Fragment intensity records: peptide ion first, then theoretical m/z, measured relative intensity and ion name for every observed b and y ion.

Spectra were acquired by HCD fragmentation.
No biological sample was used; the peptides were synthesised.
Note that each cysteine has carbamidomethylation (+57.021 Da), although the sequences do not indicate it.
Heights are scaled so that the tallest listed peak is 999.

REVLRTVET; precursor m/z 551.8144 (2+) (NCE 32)
120.066 [133] [y1]
249.108 [76] [y2]
286.151 [72] [b2]
327.706 [230] [b5^2]
378.230 [125] [b6^2]
385.219 [52] [b3]
427.764 [115] [b7^2]
492.285 [999] [b8^2]
498.303 [102] [b4]
718.409 [96] [y6]
817.478 [284] [y7]
946.520 [363] [y8]

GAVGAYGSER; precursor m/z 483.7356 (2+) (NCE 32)
129.066 [49] [b2]
175.119 [59] [y1]
228.134 [92] [b3]
285.156 [41] [b4]
304.162 [9] [y2]
306.143 [22] [y5^2]
341.661 [6] [y6^2]
356.193 [29] [b5]
370.172 [3] [y7^2]
391.194 [30] [y3]
419.706 [21] [y8^2]
448.215 [250] [y4]
611.278 [384] [y5]
682.315 [205] [y6]
739.337 [999] [y7]
838.405 [93] [y8]

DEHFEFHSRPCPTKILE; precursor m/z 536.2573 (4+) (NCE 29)
148.060 [999] [y1]
245.077 [180] [b2]
261.145 [486] [y2]
382.136 [261] [b3]
446.571 [328] [y11^3]
471.691 [83] [b7^2]
479.257 [82] [y8^2]
481.535 [78] [b11^3]
495.594 [598] [y12^3]
529.204 [88] [b4]
547.569 [63] [b13^3]
587.631 [444] [y14^3]
590.267 [348] [b14^3]
600.824 [515] [y10^2]
627.962 [324] [b15^3]
633.317 [818] [y15^3]
658.247 [322] [b5]
665.656 [141] [b16^3]
669.353 [285] [y11^2]
742.888 [71] [y12^2]
805.315 [129] [b6]
807.409 [68] [y13^2]
820.849 [132] [b13^2]
884.897 [195] [b14^2]

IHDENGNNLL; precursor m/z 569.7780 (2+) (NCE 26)
132.102 [92] [y1]
245.186 [108] [y2]
251.150 [75] [b2]
366.177 [20] [b3]
390.667 [42] [b7^2]
447.689 [592] [b8^2]
495.220 [69] [b4]
504.231 [331] [b9^2]
609.263 [61] [b5]
666.284 [54] [b6]
780.327 [190] [b7]
894.370 [999] [b8]
1007.454 [142] [b9]

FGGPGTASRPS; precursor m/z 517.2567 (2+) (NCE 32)
106.050 [3] [y1]
203.103 [114] [y2]
205.097 [227] [b2]
259.140 [2] [y5^2]
262.119 [145] [b3]
309.664 [7] [y6^2]
338.175 [6] [y7^2]
359.204 [40] [y3]
386.701 [999] [y8^2]
415.212 [229] [y9^2]
416.193 [23] [b5]
443.723 [21] [y10^2]
446.236 [291] [y4]
464.735 [5] [b10^2]
517.273 [645] [y5]
588.278 [6] [b7]
618.321 [318] [y6]
675.342 [569] [y7]
772.395 [205] [y8]
829.416 [155] [y9]
831.411 [33] [b9]
886.438 [300] [y10]

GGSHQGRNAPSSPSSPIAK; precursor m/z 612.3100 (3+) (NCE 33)
147.113 [467] [y1]
218.150 [786] [y2]
350.205 [292] [y7^2]
397.686 [189] [b8^2]
428.287 [331] [y4]
433.205 [999] [b9^2]
467.200 [326] [b5]
485.764 [319] [y10^2]
525.247 [310] [b11^2]
568.763 [430] [b12^2]
684.865 [676] [y14^2]
699.404 [652] [y7]
704.322 [682] [b15^2]
748.894 [698] [y15^2]
809.390 [444] [b17^2]
865.402 [621] [b9]
873.468 [397] [y9]
970.520 [424] [y10]
1136.519 [224] [b12]

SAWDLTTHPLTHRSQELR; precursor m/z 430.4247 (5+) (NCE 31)
159.076 [135] [b2]
175.119 [86] [y1]
288.203 [162] [y2]
309.170 [6] [y7^3]
342.853 [5] [y8^3]
345.156 [7] [b3]
394.722 [15] [y6^2]
412.898 [102] [y10^3]
458.585 [96] [y11^3]
460.183 [13] [b4]
463.252 [53] [y7^2]
492.267 [43] [y12^3]
506.260 [8] [b13^3]
513.776 [136] [y8^2]
525.950 [62] [y13^3]
545.304 [5] [y4]
563.645 [20] [y14^3]
570.318 [131] [y9^2]
601.987 [60] [y15^3]
618.844 [999] [y10^2]
632.336 [35] [y5]
687.373 [157] [y11^2]
737.897 [93] [y12^2]
788.421 [92] [y13^2]

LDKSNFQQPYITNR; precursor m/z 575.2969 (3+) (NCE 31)
175.119 [53] [y1]
229.118 [54] [b2]
289.162 [24] [y2]
353.182 [36] [b6^2]
357.213 [16] [b3]
382.208 [245] [y6^2]
390.210 [133] [y3]
417.211 [90] [b7^2]
444.245 [8] [b4]
481.241 [40] [b8^2]
503.294 [243] [y4]
529.767 [8] [b9^2]
558.288 [51] [b5]
666.357 [192] [y5]
705.357 [84] [b6]
748.386 [21] [y12^2]
763.410 [999] [y6]
805.900 [24] [y13^2]
833.415 [79] [b7]
891.468 [80] [y7]
961.474 [55] [b8]
1019.527 [10] [y8]

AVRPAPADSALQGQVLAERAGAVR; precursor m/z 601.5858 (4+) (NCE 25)
171.113 [13] [b2]
175.119 [12] [y1]
296.682 [20] [b6^2]
327.214 [16] [b3]
332.200 [15] [b7^2]
379.717 [11] [y7^2]
389.714 [62] [b8^2]
415.236 [71] [y8^2]
433.230 [157] [b9^2]
452.257 [64] [y13^3]
468.749 [204] [b10^2]
471.778 [78] [y9^2]
473.283 [6] [y5]
489.951 [124] [y14^3]
495.304 [60] [b5]
513.630 [16] [y15^3]
521.312 [82] [y10^2]
525.291 [137] [b11^2]
542.641 [19] [y16^3]
585.341 [104] [y11^2]
589.320 [74] [b12^2]
613.852 [999] [y12^2]
617.831 [39] [b13^2]
637.013 [20] [y19^3]
663.394 [36] [b7]
677.881 [968] [y13^2]
681.860 [12] [b14^2]
731.394 [25] [b15^2]
734.423 [422] [y14^2]
769.942 [70] [y15^2]
778.421 [65] [b8]
813.458 [40] [y16^2]
865.453 [63] [b9]
870.971 [31] [y17^2]
906.490 [11] [y18^2]
936.490 [277] [b10]
1049.574 [64] [b11]

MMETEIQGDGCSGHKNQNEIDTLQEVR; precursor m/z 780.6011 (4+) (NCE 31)
175.119 [381] [y1]
263.088 [772] [b2]
274.187 [327] [y2]
392.131 [344] [b3]
403.230 [173] [y3]
493.179 [94] [b4]
531.289 [473] [y4]
622.221 [107] [b5]
644.373 [195] [y5]
735.305 [53] [b6]
745.420 [573] [y6]
753.014 [147] [y20^3]
793.910 [196] [y13^2]
795.700 [147] [y21^3]
833.394 [238] [y22^3]
860.447 [999] [y7]
862.440 [128] [y14^2]
876.409 [139] [y23^3]
910.091 [222] [y24^3]
934.466 [171] [y16^2]
953.105 [109] [y25^3]
973.531 [423] [y8]
1042.993 [311] [y18^2]
1100.506 [108] [y19^2]
1102.574 [175] [y9]
1129.017 [718] [y20^2]
1193.046 [259] [y21^2]
1216.617 [158] [y10]
1249.588 [121] [y22^2]
1458.718 [145] [y12]